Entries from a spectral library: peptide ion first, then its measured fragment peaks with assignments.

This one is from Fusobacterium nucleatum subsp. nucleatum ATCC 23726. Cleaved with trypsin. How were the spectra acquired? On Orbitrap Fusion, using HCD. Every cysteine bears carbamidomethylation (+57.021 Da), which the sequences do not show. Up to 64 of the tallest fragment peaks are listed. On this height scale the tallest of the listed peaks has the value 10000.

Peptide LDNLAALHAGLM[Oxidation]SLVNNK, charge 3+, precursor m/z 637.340
m/z: 167.0930 Int.: 1923, m/z: 173.4528 Int.: 3135
m/z: 175.1192 Int.: 2167, m/z: 183.1132 Int.: 4387
m/z: 185.1652 Int.: 10000, m/z: 187.0717 Int.: 2041
m/z: 195.0880 Int.: 3108, m/z: 199.1811 Int.: 2808
m/z: 200.1399 Int.: 4717, m/z: 201.1238 Int.: 6123 [a2]
m/z: 209.0926 Int.: 1959, m/z: 213.1602 Int.: 4512
m/z: 215.1396 Int.: 3289, m/z: 226.1192 Int.: 4727
m/z: 227.1760 Int.: 1984, m/z: 228.1349 Int.: 3555
m/z: 229.1189 Int.: 6572 [b2], m/z: 230.0778 Int.: 2683
m/z: 235.1084 Int.: 4668, m/z: 239.1146 Int.: 4932
m/z: 243.1342 Int.: 2148, m/z: 244.1299 Int.: 4531 [y2-NH3]
m/z: 249.1603 Int.: 1952, m/z: 261.1566 Int.: 8281 [y2]
m/z: 286.1408 Int.: 2153, m/z: 322.1885 Int.: 2325 [internal ALH]
m/z: 340.1627 Int.: 2568, m/z: 343.1623 Int.: 7900 [b3]
m/z: 352.2068 Int.: 1912, m/z: 358.1736 Int.: 2062 [y3-NH3]
m/z: 374.2415 Int.: 2612, m/z: 375.2001 Int.: 5400 [y3]
m/z: 385.2207 Int.: 2067, m/z: 393.2234 Int.: 2311 [internal AALH]
m/z: 474.2689 Int.: 3025 [y4], m/z: 530.3318 Int.: 2086
m/z: 531.3351 Int.: 2842, m/z: 536.3181 Int.: 1776
m/z: 600.3156 Int.: 2014 [y11²⁺], m/z: 611.3602 Int.: 2003
m/z: 628.3693 Int.: 5327, m/z: 629.3728 Int.: 7466
m/z: 647.3177 Int.: 2563, m/z: 659.3748 Int.: 2482
m/z: 660.3773 Int.: 3926, m/z: 674.3840 Int.: 1749 [y6]
m/z: 680.3749 Int.: 1796, m/z: 751.4130 Int.: 2644
m/z: 794.4189 Int.: 2893, m/z: 874.4448 Int.: 1953
m/z: 880.4568 Int.: 6953, m/z: 927.5316 Int.: 2461 [y9-CH4SO]
m/z: 936.5241 Int.: 2292, m/z: 947.5229 Int.: 1855
m/z: 970.5488 Int.: 1740, m/z: 971.5499 Int.: 1930
m/z: 985.4849 Int.: 1871, m/z: 991.5292 Int.: 2905 [y9]
m/z: 993.5411 Int.: 5454, m/z: 998.5679 Int.: 3208 [y10-CH4SO]
m/z: 1062.5654 Int.: 2700 [y10], m/z: 1121.6370 Int.: 1934
m/z: 1135.6228 Int.: 2998 [y11-CH4SO], m/z: 1236.6633 Int.: 1897
Probability correct: 0.90

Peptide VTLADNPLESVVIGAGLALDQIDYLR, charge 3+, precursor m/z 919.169
m/z: 157.1340 Int.: 621 [internal LA-CO], m/z: 171.1134 Int.: 1013 [internal IG]
m/z: 173.1290 Int.: 972 [a2], m/z: 175.1195 Int.: 2935 [y1]
m/z: 183.1134 Int.: 836 [b2-H2O], m/z: 185.1291 Int.: 665 [internal LA]
m/z: 185.1654 Int.: 661, m/z: 201.1241 Int.: 1598 [b2]
m/z: 242.1508 Int.: 1299 [internal QI], m/z: 244.0937 Int.: 720 [internal DQ]
m/z: 270.1823 Int.: 815 [internal VIG], m/z: 271.1776 Int.: 1545 [y2-NH3]
m/z: 286.1774 Int.: 657 [internal TLA], m/z: 288.2042 Int.: 1390 [y2]
m/z: 296.1981 Int.: 2045 [b3-H2O], m/z: 299.1726 Int.: 1161 [internal IGAG]
m/z: 300.1566 Int.: 688 [internal LAD], m/z: 340.1881 Int.: 2141 [internal PLE]
m/z: 342.2151 Int.: 662, m/z: 357.1785 Int.: 954 [internal LDQ]
m/z: 370.2102 Int.: 714, m/z: 385.2463 Int.: 634 [b4]
m/z: 409.2100 Int.: 1036, m/z: 412.7313 Int.: 693
m/z: 427.2205 Int.: 676 [internal PLES], m/z: 451.2686 Int.: 7310 [y3]
m/z: 454.2318 Int.: 642 [internal NPLE], m/z: 477.2529 Int.: 624
m/z: 500.2739 Int.: 828 [b5], m/z: 508.2791 Int.: 918
m/z: 511.7635 Int.: 1936, m/z: 520.7695 Int.: 638
m/z: 561.2983 Int.: 2332, m/z: 566.2959 Int.: 3342 [y4]
m/z: 570.3033 Int.: 948, m/z: 596.3067 Int.: 663 [b6-H2O]
m/z: 597.2924 Int.: 985 [b6-NH3], m/z: 614.3176 Int.: 1937 [b6]
m/z: 619.8380 Int.: 1652, m/z: 625.3578 Int.: 892 [internal PLESVV]
m/z: 679.3808 Int.: 2061 [y5], m/z: 789.4284 Int.: 744 [y6-H2O]
m/z: 790.4167 Int.: 1389 [y6-NH3], m/z: 807.4396 Int.: 7822 [y6]
m/z: 824.4557 Int.: 1020 [b8], m/z: 854.4303 Int.: 853
m/z: 905.4432 Int.: 758 [y7-NH3], m/z: 922.4676 Int.: 9307 [y7]
m/z: 953.4984 Int.: 1301 [b9], m/z: 1005.5009 Int.: 611
m/z: 1022.5206 Int.: 3376 [b10-H2O], m/z: 1035.5514 Int.: 9360 [y8]
m/z: 1040.5322 Int.: 1398 [b10], m/z: 1104.5675 Int.: 720
m/z: 1106.5884 Int.: 10000 [y9], m/z: 1121.5880 Int.: 2180 [b11-H2O]
m/z: 1139.5990 Int.: 1129 [b11], m/z: 1219.6740 Int.: 1957 [y10]
m/z: 1238.6685 Int.: 1215 [b12], m/z: 1276.6954 Int.: 5376 [y11]
m/z: 1347.7327 Int.: 1718 [y12], m/z: 1404.7548 Int.: 5186 [y13]
m/z: 1517.8376 Int.: 1680 [y14], m/z: 1616.9075 Int.: 616 [y15]
Probability correct: 0.99

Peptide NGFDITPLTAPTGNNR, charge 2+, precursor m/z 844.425
m/z: 147.1131 Int.: 529, m/z: 158.0927 Int.: 400 [y1-NH3]
m/z: 172.0721 Int.: 999 [b2], m/z: 173.0925 Int.: 692 [internal TA]
m/z: 173.4523 Int.: 833, m/z: 175.1194 Int.: 575 [y1]
m/z: 183.1495 Int.: 292, m/z: 185.1289 Int.: 432
m/z: 186.0879 Int.: 450, m/z: 197.1290 Int.: 368 [internal IT-H2O]
m/z: 201.0876 Int.: 1780, m/z: 201.1239 Int.: 368
m/z: 215.1396 Int.: 877 [internal IT], m/z: 216.0985 Int.: 369
m/z: 227.1033 Int.: 585, m/z: 231.0984 Int.: 295
m/z: 240.1350 Int.: 331, m/z: 243.1347 Int.: 872
m/z: 258.1454 Int.: 487, m/z: 274.1198 Int.: 332
m/z: 274.1883 Int.: 733, m/z: 276.1564 Int.: 388
m/z: 299.1724 Int.: 686, m/z: 302.1145 Int.: 701 [b3-NH3]
m/z: 314.1720 Int.: 768, m/z: 319.1412 Int.: 1410 [b3]
m/z: 320.1249 Int.: 790 [internal GFD], m/z: 330.1670 Int.: 345 [internal DIT]
m/z: 340.1879 Int.: 625, m/z: 385.2095 Int.: 558
m/z: 400.1151 Int.: 411, m/z: 401.2045 Int.: 309
m/z: 416.1577 Int.: 479 [b4-H2O], m/z: 417.1418 Int.: 826 [b4-NH3]
m/z: 434.1682 Int.: 1887 [b4], m/z: 453.2722 Int.: 337
m/z: 498.2930 Int.: 288, m/z: 502.2306 Int.: 406
m/z: 514.2899 Int.: 472, m/z: 574.3218 Int.: 406
m/z: 575.3245 Int.: 453, m/z: 631.2781 Int.: 316 [b6-NH3]
m/z: 641.3019 Int.: 828 [y6-NH3], m/z: 658.3283 Int.: 2413 [y6]
m/z: 729.3668 Int.: 1353 [y7], m/z: 816.4488 Int.: 304
m/z: 830.4138 Int.: 1501 [y8], m/z: 917.4691 Int.: 521
m/z: 943.4971 Int.: 437 [y9], m/z: 988.5081 Int.: 440
m/z: 996.5220 Int.: 416, m/z: 1015.5781 Int.: 325
m/z: 1022.5397 Int.: 337 [y10-H2O], m/z: 1023.5269 Int.: 643 [y10-NH3]
m/z: 1026.5826 Int.: 336, m/z: 1027.5883 Int.: 961
m/z: 1040.5504 Int.: 10000 [y10], m/z: 1059.5454 Int.: 745
m/z: 1097.5713 Int.: 1069, m/z: 1110.5496 Int.: 302 [b11-NH3]
m/z: 1141.5981 Int.: 3259 [y11], m/z: 1172.6287 Int.: 325
m/z: 1254.6821 Int.: 668 [y12], m/z: 1369.7085 Int.: 963 [y13]
Probability correct: 0.99